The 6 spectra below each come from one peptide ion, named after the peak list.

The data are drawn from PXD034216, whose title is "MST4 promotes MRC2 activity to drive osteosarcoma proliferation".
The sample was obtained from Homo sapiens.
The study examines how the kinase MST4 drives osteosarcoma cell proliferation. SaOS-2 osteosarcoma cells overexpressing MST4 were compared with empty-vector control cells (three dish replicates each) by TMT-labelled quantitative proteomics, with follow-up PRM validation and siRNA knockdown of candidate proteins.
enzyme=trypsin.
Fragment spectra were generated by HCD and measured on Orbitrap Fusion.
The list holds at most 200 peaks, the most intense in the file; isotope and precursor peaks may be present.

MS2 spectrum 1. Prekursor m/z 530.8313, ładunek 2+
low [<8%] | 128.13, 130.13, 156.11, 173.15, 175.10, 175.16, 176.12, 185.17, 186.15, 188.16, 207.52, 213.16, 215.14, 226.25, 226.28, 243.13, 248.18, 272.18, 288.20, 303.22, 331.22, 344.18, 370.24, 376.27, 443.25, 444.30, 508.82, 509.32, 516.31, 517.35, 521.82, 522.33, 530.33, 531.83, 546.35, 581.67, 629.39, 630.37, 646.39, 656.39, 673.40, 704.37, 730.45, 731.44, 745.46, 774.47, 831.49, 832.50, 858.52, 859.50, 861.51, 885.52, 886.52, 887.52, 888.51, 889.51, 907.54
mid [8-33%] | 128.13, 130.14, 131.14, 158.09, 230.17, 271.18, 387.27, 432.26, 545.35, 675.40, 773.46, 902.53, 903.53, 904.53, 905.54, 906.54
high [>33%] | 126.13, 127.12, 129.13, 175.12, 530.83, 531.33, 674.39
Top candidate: (tmt)-TTLEVLR 0.99
PTMs: a TMT 6/10/11-plex tag on the N-terminus; Share of listed intensity explained: 77%; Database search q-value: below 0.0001; Protein's organism: Homo sapiens
Peak assignments: {"126.13": "tag reporter", "127.12": "tag reporter", "128.13": "tag reporter", "128.13": "tag reporter", "129.13": "tag reporter", "130.13": "tag reporter", "130.14": "tag reporter", "131.14": "tag reporter", "158.09": "y1-NH3", "175.12": "y1", "176.12": "y1 13C", "185.17": "int(VL-CO)", "213.16": "int(VL)", "215.14": "int(TL)", "230.17": "tag ion", "243.13": "int(LE)", "271.18": "y2-NH3", "288.20": "y2", "303.22": "a1", "331.22": "b1", "344.18": "int(TLE)", "370.24": "y3-NH3", "387.27": "y3", "432.26": "b2", "443.25": "int(TLEV)", "516.31": "y4", "517.35": "a3", "521.82": "precursor-H2O++", "522.33": "precursor-H2O++ 13C", "530.83": "precursor++", "531.33": "precursor++ 13C", "531.83": "precursor++ 13C2", "545.35": "b3", "546.35": "b3 13C", "629.39": "y5", "646.39": "a4", "656.39": "b4-H2O", "674.39": "b4", "675.40": "b4 13C", "730.45": "y6", "731.44": "y6 13C", "745.46": "a5", "773.46": "b5", "774.47": "b5 13C"}

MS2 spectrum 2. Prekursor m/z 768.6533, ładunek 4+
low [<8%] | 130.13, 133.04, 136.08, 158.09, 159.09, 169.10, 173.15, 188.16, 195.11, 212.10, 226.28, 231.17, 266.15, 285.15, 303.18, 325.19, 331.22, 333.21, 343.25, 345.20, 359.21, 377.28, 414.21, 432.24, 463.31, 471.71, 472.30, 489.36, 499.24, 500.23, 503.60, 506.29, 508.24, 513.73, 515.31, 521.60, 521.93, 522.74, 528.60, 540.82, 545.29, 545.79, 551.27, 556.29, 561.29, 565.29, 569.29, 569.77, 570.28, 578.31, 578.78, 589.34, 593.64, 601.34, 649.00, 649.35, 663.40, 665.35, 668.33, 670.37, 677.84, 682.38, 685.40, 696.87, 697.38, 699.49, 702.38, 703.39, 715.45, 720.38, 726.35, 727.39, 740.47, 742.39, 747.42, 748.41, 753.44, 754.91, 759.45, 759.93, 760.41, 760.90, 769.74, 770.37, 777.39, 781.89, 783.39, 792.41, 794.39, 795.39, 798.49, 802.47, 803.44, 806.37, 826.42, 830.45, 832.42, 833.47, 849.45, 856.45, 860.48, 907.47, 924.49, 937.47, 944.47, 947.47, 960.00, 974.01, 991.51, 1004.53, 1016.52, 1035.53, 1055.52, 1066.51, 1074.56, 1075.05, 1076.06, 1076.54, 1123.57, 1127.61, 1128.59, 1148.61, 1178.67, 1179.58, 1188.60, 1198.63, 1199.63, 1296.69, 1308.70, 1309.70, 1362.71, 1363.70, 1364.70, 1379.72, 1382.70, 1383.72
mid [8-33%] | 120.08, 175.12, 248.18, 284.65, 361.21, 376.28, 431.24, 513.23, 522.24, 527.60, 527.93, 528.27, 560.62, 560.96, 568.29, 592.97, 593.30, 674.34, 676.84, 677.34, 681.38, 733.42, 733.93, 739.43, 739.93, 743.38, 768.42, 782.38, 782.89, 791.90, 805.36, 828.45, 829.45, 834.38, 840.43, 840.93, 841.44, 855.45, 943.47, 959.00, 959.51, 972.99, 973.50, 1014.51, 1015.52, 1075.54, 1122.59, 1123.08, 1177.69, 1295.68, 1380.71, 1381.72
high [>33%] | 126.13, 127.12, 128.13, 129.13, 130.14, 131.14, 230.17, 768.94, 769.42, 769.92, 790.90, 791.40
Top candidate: (tmt)-ERPQDRPEDLDVPPALADFIHQQR 0.99
PTMs: a TMT 6/10/11-plex tag on the N-terminus; Share of listed intensity explained: 55%; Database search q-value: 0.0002; Protein's organism: Homo sapiens
Peak assignments: {"120.08": "imm(F)", "126.13": "tag reporter", "127.12": "tag reporter", "128.13": "tag reporter", "129.13": "tag reporter", "130.13": "tag reporter", "130.14": "tag reporter", "131.14": "tag reporter", "158.09": "y1-NH3", "169.10": "int(PA)", "175.12": "y1", "195.11": "int(PP)", "230.17": "tag ion", "231.17": "tag ion 13C", "266.15": "int(PPA)", "284.65": "y4++", "285.15": "y4++ 13C", "303.18": "y2", "331.22": "a1", "359.21": "b1", "414.21": "y3-NH3", "431.24": "y3", "432.24": "y3 13C", "515.31": "b2", "527.60": "b11+++", "527.93": "b11+++ 13C", "528.27": "b11+++ 13C2", "528.60": "b11+++ 13C3", "551.27": "y4-NH3", "560.62": "b12+++", "560.96": "b12+++ 13C", "561.29": "b12+++ 13C2", "565.29": "int(PPALAD)", "568.29": "y4", "569.29": "y4 13C", "592.97": "b13+++", "593.30": "b13+++ 13C", "593.64": "b13+++ 13C2", "649.00": "b15+++", "668.33": "b9-NH3++", "676.84": "b9++", "677.34": "b9++ 13C", "677.84": "b9++ 13C2", "681.38": "y5", "682.38": "y5 13C", "696.87": "y12++", "697.38": "y12++ 13C", "781.89": "b11-H2O++", "782.38": "b11-NH3++", "782.89": "b11-NH3++ 13C", "783.39": "b11-NH3++ 13C2", "790.90": "b11++", "791.40": "b11++ 13C", "791.90": "b11++ 13C2", "792.41": "b11++ 13C3", "828.45": "y6", "829.45": "y6 13C", "830.45": "y6 13C2", "840.43": "b12++", "840.93": "b12++ 13C", "841.44": "b12++ 13C2", "855.45": "b5", "856.45": "b5 13C", "937.47": "b14++", "943.47": "y7", "944.47": "y7 13C", "972.99": "b15++", "973.50": "y17-H2O++", "974.01": "y17-H2O++ 13C", "1014.51": "y8", "1015.52": "y8 13C", "1016.52": "y8 13C2", "1122.59": "b18++", "1123.08": "b18++ 13C", "1127.61": "y9", "1198.63": "y10", "1199.63": "y10 13C", "1295.68": "y11", "1296.69": "y11 13C"}

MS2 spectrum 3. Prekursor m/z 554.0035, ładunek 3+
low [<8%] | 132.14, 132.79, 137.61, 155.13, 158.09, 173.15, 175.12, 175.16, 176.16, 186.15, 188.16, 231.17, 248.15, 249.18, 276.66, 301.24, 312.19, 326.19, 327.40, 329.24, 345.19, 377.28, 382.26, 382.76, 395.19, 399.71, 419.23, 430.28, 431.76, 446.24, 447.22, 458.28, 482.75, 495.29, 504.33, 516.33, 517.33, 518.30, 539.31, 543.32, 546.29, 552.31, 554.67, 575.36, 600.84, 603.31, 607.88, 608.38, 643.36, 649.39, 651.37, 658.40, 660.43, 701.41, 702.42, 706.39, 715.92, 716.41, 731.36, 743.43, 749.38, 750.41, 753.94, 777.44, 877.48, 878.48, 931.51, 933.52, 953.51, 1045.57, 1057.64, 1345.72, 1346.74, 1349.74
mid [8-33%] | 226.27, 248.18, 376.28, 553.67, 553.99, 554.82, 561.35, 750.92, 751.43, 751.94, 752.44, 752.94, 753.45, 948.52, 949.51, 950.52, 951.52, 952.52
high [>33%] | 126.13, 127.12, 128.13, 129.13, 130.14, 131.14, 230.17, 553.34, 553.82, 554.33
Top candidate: (tmt)-DTPAK(tmt)NAQK(tmt) 0.90
PTMs: a TMT 6/10/11-plex tag on the N-terminus, a TMT 6/10/11-plex tag on K5 and a TMT 6/10/11-plex tag on K9; Share of listed intensity explained: 46%; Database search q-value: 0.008; Protein's organism: Homo sapiens
Peak assignments: {"126.13": "tag reporter", "127.12": "tag reporter", "128.13": "tag reporter", "129.13": "tag reporter", "130.14": "tag reporter", "131.14": "tag reporter", "132.14": "tag reporter 13C", "230.17": "tag ion", "231.17": "tag ion 13C", "345.19": "b1", "376.28": "y1", "377.28": "y1 13C", "446.24": "b2", "504.33": "y2", "543.32": "b6++", "575.36": "y3", "607.88": "y7++", "608.38": "y7++ 13C", "658.40": "y8++"}

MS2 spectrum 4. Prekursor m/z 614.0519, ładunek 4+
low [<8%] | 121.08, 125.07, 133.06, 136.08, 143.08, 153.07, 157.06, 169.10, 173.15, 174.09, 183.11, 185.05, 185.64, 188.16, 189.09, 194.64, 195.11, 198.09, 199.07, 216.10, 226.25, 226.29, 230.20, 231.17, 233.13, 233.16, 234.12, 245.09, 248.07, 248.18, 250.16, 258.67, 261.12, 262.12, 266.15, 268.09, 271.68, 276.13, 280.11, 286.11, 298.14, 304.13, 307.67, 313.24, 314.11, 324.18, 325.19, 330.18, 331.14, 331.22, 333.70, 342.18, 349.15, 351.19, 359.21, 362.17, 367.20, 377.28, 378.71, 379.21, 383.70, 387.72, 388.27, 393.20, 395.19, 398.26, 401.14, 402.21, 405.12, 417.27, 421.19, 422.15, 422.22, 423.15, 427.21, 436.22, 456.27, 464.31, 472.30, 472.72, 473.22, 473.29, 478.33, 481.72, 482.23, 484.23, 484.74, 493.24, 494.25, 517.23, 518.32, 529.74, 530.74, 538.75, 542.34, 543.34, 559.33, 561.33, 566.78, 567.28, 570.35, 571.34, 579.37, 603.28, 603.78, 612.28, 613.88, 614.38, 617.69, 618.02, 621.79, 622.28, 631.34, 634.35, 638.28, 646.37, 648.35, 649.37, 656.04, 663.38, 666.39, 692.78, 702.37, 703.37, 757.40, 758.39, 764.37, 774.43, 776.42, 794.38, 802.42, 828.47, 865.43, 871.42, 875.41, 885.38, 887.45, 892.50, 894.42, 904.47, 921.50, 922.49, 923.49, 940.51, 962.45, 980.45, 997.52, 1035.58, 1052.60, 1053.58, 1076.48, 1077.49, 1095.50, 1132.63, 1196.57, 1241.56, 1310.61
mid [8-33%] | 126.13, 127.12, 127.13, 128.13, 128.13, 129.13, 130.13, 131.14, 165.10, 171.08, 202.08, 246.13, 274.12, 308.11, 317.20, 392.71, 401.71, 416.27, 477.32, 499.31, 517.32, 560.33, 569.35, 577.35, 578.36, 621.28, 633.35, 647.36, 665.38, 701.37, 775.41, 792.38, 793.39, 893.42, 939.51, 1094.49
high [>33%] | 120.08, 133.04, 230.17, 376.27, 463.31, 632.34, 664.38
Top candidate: (tmt)-SVTDC(cam)TSNFC(cam)LFQSNSK(tmt) 0.99
PTMs: a TMT 6/10/11-plex tag on the N-terminus, carbamidomethylation on C5, carbamidomethylation on C10 and a TMT 6/10/11-plex tag on K17; Share of listed intensity explained: 63%; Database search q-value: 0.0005; Protein's organism: Bos taurus
Peak assignments: {"120.08": "imm(F)", "121.08": "imm(F) 13C", "126.13": "tag reporter", "127.12": "tag reporter", "127.13": "tag reporter", "128.13": "tag reporter", "128.13": "tag reporter", "129.13": "tag reporter", "130.13": "tag reporter", "131.14": "tag reporter", "133.04": "imm(C(cam))", "171.08": "int(TS-H2O)", "174.09": "int(SN-CO)", "189.09": "int(TS)", "198.09": "int(QS-H2O)", "202.08": "int(SN)", "216.10": "int(QS)", "230.17": "tag ion", "231.17": "tag ion 13C", "234.12": "int(NF-CO)", "246.13": "int(C(cam)L-CO)", "262.12": "int(NF)", "274.12": "int(C(cam)L)", "276.13": "int(FQ)", "280.11": "int(FC(cam)-CO)", "308.11": "int(FC(cam))", "317.20": "b1", "324.18": "y4-NH3++", "331.14": "int(SNF-H2O)", "349.15": "int(SNF)", "376.27": "y1", "377.28": "y1 13C", "387.72": "y5-H2O++", "388.27": "a2", "398.26": "b2-H2O", "416.27": "b2", "417.27": "b2 13C", "421.19": "int(FC(cam)L)", "422.15": "int(NFC(cam))", "423.15": "int(NFC(cam)) 13C", "463.31": "y2", "464.31": "y2 13C", "499.31": "b3-H2O", "517.32": "b3", "559.33": "y3-H2O", "577.35": "y3", "632.34": "b4", "633.35": "b4 13C", "634.35": "b4 13C2", "646.37": "y4-H2O", "664.38": "y4", "665.38": "y4 13C", "666.39": "y4 13C2", "774.43": "y5-H2O", "775.41": "y5-NH3", "776.42": "y5-NH3 13C", "865.43": "a6", "875.41": "b6-H2O", "893.42": "b6", "894.42": "b6 13C", "921.50": "y6-H2O", "939.51": "y6", "940.51": "y6 13C", "962.45": "b7-H2O", "980.45": "b7", "1052.60": "y7", "1076.48": "b8-H2O", "1077.49": "b8-H2O 13C", "1094.49": "b8", "1095.50": "b8 13C", "1241.56": "b9"}

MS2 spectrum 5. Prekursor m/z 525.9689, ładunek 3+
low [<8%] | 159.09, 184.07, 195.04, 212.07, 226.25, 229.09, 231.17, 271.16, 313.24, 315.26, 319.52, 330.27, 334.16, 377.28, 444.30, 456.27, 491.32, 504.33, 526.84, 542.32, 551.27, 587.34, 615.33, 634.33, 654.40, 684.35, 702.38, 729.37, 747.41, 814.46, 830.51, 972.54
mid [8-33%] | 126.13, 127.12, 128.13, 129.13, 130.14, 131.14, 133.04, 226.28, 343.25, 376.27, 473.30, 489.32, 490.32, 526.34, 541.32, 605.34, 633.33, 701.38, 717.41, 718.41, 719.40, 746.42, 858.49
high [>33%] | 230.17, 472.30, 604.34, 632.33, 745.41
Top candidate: (tmt)-LEC(cam)LLNNNK(tmt) 0.99
PTMs: a TMT 6/10/11-plex tag on the N-terminus, carbamidomethylation on C3 and a TMT 6/10/11-plex tag on K9; Share of listed intensity explained: 81%; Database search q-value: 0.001; Protein's organism: Homo sapiens
Peak assignments: {"126.13": "tag reporter", "127.12": "tag reporter", "128.13": "tag reporter", "129.13": "tag reporter", "130.14": "tag reporter", "131.14": "tag reporter", "133.04": "imm(C(cam))", "229.09": "int(NN)", "230.17": "tag ion", "231.17": "tag ion 13C", "315.26": "a1", "343.25": "b1", "376.27": "y1", "377.28": "y1 13C", "444.30": "a2", "472.30": "b2", "473.30": "b2 13C", "490.32": "y2", "491.32": "y2 13C", "587.34": "y3-NH3", "604.34": "a3", "605.34": "a3 13C", "632.33": "b3", "633.33": "b3 13C", "634.33": "b3 13C2", "701.38": "y4-NH3", "702.38": "y4-NH3 13C", "717.41": "a4", "718.41": "y4", "745.41": "b4", "746.42": "b4 13C", "814.46": "y5-NH3", "858.49": "b5", "972.54": "b6"}

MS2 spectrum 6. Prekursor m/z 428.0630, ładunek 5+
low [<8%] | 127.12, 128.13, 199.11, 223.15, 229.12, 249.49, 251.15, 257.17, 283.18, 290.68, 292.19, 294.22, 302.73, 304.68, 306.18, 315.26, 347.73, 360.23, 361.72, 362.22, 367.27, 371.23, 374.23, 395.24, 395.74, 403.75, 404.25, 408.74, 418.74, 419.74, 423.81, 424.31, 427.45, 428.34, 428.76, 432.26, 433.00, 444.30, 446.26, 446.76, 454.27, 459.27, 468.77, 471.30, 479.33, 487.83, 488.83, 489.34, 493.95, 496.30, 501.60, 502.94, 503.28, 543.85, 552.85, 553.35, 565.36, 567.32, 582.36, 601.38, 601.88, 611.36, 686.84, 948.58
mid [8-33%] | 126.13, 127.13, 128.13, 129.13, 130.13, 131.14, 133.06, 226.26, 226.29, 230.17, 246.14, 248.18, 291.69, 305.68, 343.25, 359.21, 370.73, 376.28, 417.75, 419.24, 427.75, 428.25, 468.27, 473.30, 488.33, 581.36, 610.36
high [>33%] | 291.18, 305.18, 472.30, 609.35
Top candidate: (tmt)-K(tmt)C(cam)STPEEIK(tmt)K(tmt) 0.90
PTMs: a TMT 6/10/11-plex tag on the N-terminus, a TMT 6/10/11-plex tag on K1, carbamidomethylation on C2, a TMT 6/10/11-plex tag on K9 and a TMT 6/10/11-plex tag on K10; Share of listed intensity explained: 19%; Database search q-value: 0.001; Protein's organism: Homo sapiens
Peak assignments: {"126.13": "tag reporter", "127.12": "tag reporter", "127.13": "tag reporter", "128.13": "tag reporter", "128.13": "tag reporter", "129.13": "tag reporter", "130.13": "tag reporter", "131.14": "tag reporter", "230.17": "tag ion", "294.22": "b1++", "367.27": "y2++", "374.23": "b2++", "376.28": "y1", "408.74": "b3-H2O++", "417.75": "b3++", "423.81": "y3++", "424.31": "y3++ 13C", "459.27": "b4-H2O++", "468.27": "b4++", "468.77": "b4++ 13C", "479.33": "y4-H2O++", "488.33": "y4++", "488.83": "y4++ 13C", "489.34": "y4++ 13C2", "543.85": "y5-H2O++", "552.85": "y5++", "553.35": "y5++ 13C", "601.38": "y6++", "601.88": "y6++ 13C"}